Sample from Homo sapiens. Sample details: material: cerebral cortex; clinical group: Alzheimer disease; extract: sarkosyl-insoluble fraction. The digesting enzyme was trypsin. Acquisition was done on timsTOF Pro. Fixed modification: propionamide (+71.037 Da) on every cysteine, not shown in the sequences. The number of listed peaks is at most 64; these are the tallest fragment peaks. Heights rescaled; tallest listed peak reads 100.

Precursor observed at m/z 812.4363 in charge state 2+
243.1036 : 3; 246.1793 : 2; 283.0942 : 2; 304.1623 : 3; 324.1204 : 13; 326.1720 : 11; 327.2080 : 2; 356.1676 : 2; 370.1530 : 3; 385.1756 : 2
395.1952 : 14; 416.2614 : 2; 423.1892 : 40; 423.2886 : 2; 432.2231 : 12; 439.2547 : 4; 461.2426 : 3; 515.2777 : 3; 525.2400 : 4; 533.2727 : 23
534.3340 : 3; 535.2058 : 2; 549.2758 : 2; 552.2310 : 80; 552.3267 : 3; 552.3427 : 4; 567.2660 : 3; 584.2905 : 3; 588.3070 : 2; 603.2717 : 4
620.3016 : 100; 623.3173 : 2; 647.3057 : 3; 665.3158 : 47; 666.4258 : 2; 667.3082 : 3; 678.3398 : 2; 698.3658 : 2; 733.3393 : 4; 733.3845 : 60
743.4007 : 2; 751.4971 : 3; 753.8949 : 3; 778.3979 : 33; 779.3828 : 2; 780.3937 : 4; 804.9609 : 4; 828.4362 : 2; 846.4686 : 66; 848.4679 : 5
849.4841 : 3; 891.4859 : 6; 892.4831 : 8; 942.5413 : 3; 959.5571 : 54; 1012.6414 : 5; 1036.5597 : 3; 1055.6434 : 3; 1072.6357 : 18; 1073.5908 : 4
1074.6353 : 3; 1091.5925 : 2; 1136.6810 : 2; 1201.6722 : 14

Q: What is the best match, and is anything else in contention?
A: {"(pyro)-QDPVELLLLSTQER": "99%"}

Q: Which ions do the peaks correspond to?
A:
304.1623: y2
324.1204: b3
326.1720: internal-PVE
395.1952: a4
423.1892: b4
432.2231: y3
439.2547: internal-PVEL
533.2727: y4
535.2058: b5-17
552.2310: b5
552.3427: internal-PVELL
603.2717: y5-17
620.3016: y5
647.3057: b6-18
665.3158: b6
733.3845: y6
778.3979: b7
846.4686: y7
891.4859: b8
959.5571: y8
1072.6357: y9
1073.5908: b10-18
1091.5925: b10
1201.6722: y10